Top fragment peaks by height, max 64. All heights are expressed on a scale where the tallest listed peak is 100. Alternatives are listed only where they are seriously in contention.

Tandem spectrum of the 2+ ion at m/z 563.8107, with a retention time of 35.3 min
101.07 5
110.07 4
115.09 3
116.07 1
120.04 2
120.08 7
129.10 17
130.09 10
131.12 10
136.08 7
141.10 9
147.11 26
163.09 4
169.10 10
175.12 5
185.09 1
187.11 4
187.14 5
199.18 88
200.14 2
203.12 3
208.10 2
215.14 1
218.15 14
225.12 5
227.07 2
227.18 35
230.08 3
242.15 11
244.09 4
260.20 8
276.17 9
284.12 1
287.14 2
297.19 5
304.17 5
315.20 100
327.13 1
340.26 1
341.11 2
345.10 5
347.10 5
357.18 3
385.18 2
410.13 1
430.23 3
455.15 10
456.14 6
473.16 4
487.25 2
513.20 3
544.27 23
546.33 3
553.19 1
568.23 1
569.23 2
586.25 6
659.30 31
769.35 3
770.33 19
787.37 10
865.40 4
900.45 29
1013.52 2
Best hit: LILQDGGDPAK
Estimated confidence: 0.99
Molecular formula: C49H83N13O17
Monoisotopic mass: 1125.6030 Da
Mass error: +3.4 ppm
Cleavages seen: 9 of 10
Residues whose order the peaks leave open: none
Fragment ions: 147.11 is y(1) +K, 218.15 is y(2) +A, 315.20 is y(3) +P, 430.23 is y(4) +D, 487.25 is y(5) +G, 544.27 is y(6) +G, 659.30 is y(7) +D, 787.37 is y(8) +Q, 900.45 is y(9) +L, 227.18 is b(2) +LI, 340.26 is b(3) +L, 129.10 is y(1)-18, 130.09 is y(1)-17, 200.14 is y(2)-18, 297.19 is y(3)-18, 769.35 is y(8)-18, 770.33 is y(8)-17, 385.18 is y(8)-18^2+, 199.18 is a(2), 141.10 is int. PA-28, 169.10 is int. PA, 230.08 is int. DGG, 242.15 is int. LQ, 244.09 is int. QD, 284.12 is int. DPA, 327.13 is int. GGDP, 345.10 is int. DGGD, 357.18 is int. LQD, 101.07 is Q immonium

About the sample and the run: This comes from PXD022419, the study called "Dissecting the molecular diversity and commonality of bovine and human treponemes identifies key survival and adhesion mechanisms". Sample details: organism: Treponema sp. T19; material: cell pellet. The protease here was trypsin. Instrument of acquisition: Q Exactive.